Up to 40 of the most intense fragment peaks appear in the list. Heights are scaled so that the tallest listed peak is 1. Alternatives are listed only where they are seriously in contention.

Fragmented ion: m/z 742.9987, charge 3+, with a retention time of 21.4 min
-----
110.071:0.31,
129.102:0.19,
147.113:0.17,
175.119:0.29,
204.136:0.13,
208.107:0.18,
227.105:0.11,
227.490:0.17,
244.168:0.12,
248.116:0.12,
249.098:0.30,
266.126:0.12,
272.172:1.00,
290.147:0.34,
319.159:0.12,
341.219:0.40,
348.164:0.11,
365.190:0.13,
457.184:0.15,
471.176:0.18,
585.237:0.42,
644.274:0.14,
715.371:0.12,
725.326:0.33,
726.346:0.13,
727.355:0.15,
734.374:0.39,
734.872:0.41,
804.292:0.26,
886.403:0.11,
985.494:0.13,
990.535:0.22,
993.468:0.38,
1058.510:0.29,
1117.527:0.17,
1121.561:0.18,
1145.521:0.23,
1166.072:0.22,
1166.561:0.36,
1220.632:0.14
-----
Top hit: RNDEEC(+57.02)HLDPTGTYTQYK, 90%
PTMs: carbamidomethylation on C6; Molecular formula: C93H139N27O35S; Explained intensity: 21%; Bonds covered: 5 of 17; Protein match: Integrin beta (ITGB4, E1B864); Neutral mass: 2225.974 Da; Order not fixed by the main ion series: R1-E5, L8-D9, P10-Y17
Fragment ions: H immonium 110.07, y1-H2O 129.10, y1 147.11, b7++ 471.18, b9++ 585.24, b5 644.27, b6 804.29, y9 1058.51

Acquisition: Biological source: Bos taurus. The study follows how the rumen epithelium of dairy calves changes in protein make-up from birth to after weaning. Male Holstein calves were sampled at day 0, 30, 60 and 90 of age, five per age. Their rumen epithelium was profiled by label-free shotgun proteomics. The sample was digested using trypsin. Instrument: Q Exactive HF; fragmentation: HCD.